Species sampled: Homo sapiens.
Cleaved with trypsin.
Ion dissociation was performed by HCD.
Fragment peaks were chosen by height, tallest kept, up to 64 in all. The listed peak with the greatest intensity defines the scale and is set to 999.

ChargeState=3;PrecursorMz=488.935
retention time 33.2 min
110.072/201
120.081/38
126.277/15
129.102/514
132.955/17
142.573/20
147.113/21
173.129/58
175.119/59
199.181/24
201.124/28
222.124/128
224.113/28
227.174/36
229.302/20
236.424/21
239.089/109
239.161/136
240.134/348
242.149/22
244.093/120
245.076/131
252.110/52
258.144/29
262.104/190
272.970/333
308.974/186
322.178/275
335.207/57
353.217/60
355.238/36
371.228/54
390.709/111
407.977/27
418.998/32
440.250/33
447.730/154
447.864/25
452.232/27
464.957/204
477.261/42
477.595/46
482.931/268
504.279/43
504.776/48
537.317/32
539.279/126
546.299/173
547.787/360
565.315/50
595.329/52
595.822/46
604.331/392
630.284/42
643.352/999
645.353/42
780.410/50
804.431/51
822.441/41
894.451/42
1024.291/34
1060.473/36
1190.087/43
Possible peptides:
1. EKLSINHPSQGVR | 0.99
Modified residues: none | Elemental formula: C62H105N21O20 | Monoisotopic mass: 1463.7845 Da | Matched intensity: 58%
Identified fragments:
110.072 imm(H)
173.129 LS-CO internal
175.119 y1
201.124 LS internal
224.113 NH-CO internal
240.134 b2-H2O
252.110 NH internal
258.144 b2
322.178 y6++
353.217 b3-H2O
371.228 b3
390.709 y7++
440.250 b4-H2O
447.730 y8++
482.931 precursor-H2O+++
539.279 y10-NH3++
546.299 y5
547.787 y10++
595.329 y11-H2O++
595.822 y11-NH3++
604.331 y11++
643.352 y6
780.410 y7
804.431 b7-H2O
822.441 b7
894.451 y8